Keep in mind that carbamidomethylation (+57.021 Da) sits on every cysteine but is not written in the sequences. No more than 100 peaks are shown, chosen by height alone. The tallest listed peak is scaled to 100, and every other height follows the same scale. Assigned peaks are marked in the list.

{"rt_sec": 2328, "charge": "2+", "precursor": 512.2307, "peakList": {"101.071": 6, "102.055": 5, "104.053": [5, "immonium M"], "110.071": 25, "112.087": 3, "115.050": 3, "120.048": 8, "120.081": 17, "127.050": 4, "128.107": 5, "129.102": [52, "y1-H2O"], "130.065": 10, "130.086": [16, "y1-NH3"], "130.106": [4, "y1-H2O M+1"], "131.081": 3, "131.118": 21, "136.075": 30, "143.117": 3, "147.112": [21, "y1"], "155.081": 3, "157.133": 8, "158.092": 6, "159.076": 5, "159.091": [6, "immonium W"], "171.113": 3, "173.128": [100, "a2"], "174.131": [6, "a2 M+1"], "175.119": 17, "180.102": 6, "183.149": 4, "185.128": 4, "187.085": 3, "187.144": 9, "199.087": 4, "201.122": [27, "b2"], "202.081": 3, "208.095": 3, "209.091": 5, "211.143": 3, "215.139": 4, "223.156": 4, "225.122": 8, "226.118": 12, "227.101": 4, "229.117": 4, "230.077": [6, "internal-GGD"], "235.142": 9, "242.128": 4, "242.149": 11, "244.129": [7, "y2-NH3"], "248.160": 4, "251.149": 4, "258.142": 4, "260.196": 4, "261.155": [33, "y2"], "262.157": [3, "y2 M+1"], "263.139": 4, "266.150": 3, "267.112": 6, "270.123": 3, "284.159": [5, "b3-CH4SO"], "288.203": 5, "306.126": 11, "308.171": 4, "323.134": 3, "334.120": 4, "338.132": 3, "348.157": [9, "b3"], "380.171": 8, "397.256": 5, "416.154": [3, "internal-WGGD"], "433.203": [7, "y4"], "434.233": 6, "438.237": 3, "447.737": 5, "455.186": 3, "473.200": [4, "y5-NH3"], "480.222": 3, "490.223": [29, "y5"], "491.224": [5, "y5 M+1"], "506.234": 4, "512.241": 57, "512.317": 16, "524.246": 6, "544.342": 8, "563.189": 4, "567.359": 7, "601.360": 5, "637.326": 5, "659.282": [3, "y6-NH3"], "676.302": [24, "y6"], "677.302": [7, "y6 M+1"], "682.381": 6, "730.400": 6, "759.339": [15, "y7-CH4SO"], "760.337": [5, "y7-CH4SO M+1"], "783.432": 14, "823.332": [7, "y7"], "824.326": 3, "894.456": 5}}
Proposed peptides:
  SLM(ox)WGGDNK, probability 99%
Calculated mass: 1022.4491 Da
Mass error: -2.2 ppm
Share of listed intensity explained: 44%
Backbone bonds with an ion: 6 of 8
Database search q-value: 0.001
Measured neutral mass: 1022.447 Da

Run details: Proteolysis was carried out with trypsin. Acquisition: HCD on Q Exactive.